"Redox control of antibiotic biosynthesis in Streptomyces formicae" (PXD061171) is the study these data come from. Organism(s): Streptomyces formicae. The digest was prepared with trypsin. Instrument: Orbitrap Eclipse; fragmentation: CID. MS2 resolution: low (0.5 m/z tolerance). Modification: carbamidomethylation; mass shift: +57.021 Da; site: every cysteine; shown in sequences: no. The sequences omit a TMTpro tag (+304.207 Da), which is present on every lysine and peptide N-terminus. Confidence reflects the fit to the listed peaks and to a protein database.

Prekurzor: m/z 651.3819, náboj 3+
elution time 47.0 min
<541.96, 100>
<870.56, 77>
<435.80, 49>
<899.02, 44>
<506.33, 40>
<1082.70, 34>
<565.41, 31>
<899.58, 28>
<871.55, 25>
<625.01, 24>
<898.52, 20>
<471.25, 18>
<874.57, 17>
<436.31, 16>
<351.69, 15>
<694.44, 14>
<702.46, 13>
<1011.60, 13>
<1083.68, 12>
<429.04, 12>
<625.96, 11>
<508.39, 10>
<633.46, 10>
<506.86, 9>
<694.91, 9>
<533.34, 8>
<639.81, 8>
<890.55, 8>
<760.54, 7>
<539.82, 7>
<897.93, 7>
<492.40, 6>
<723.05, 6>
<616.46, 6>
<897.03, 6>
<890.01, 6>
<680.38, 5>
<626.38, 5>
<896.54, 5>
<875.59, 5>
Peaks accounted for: 508.39 -> y2 +GK, 565.41 -> y3 +G, 702.46 -> y4 +H, 351.69 -> y4++, 870.56 -> y6 +PA, 435.80 -> y6++, 471.25 -> y7++ +A, 539.82 -> y8++ +H, 760.54 -> b5, 874.57 -> b6 +N, 1011.60 -> b7 +H, 506.33 -> b7++, 1082.70 -> b8 +A, 541.96 -> b8++, 694.44 -> b11++ +PAH, 723.05 -> b12++ +G, 633.46 -> a4, 871.55 -> y6 isotope, 875.59 -> b6 isotope, 1083.68 -> b8 isotope
Sequences that fit:
- GVSIVNHAPAHGGK, confident
Intensity explained: 67% | Bonds covered: 7 of 13 | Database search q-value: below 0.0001 | Source protein: Cytochrome (KY5_6931, A0A291QJP6) | Residues: 705-718 | Species: Streptomyces formicae | Precursor neutral mass: 1951.124 Da | Residues the ladder does not order: G1-V5, P9-A10, G13-K14